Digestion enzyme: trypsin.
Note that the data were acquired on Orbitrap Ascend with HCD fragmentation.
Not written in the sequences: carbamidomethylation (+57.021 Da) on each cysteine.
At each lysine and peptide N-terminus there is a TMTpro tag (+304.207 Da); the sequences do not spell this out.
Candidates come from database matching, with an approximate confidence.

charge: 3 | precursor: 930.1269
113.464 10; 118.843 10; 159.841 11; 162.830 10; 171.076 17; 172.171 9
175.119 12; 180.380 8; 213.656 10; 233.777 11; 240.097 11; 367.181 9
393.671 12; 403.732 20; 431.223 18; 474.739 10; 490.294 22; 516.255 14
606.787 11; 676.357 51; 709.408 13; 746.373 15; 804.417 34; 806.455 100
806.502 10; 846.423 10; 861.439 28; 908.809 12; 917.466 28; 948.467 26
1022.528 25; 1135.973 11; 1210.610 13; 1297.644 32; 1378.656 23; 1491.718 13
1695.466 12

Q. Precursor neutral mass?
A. A neutral mass of 2787.359 Da follows from (m/z − 1.00728) × 3.

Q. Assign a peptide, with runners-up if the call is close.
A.
  GQGEQGSTGGTNISSTSEPKEE (very high)

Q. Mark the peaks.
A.
y3+	709.408
y4+	806.455
y4++	403.732
y6+	1022.528
y8+	1210.610
y9+	1297.644
b2+	490.294
b4+	676.357
b5+	804.417
b6+	861.439
b7+	948.467
b12+	1378.656

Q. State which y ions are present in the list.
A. y3, y4, y6, y8 and y9.